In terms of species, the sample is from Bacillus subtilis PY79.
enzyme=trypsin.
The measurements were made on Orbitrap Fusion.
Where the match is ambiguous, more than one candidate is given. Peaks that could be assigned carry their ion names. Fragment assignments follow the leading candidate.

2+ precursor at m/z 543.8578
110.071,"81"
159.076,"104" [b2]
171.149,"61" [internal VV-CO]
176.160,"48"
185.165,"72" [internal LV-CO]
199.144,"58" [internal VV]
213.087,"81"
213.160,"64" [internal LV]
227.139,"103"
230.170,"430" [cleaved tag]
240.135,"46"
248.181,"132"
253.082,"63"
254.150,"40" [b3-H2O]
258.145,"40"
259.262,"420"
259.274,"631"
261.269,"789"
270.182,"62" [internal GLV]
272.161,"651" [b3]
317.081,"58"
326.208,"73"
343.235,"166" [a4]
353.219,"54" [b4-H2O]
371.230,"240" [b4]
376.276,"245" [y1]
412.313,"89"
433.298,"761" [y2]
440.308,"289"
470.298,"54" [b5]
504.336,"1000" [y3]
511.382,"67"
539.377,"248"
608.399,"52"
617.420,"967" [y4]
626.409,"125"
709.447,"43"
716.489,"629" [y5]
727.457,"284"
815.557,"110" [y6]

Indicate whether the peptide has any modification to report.
Yes, report a TMT 6/10/11-plex tag on K9.

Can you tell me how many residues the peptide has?
9 residues long.

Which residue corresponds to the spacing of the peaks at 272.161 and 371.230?
The difference is 99.069, which corresponds to valine (V), residue mass 99.068.

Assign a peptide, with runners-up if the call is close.
TGLVVLAGK[TMT6plex] (confidence 0.99)

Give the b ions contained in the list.
b2, b3, b4 and b5.

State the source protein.
Aconitate hydratase A (citB, P09339), residues 778 to 786.

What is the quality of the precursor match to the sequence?
Computed m/z 543.8578, giving -0.1 ppm error.

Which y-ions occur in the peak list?
y1, y2, y3, y4, y5 and y6.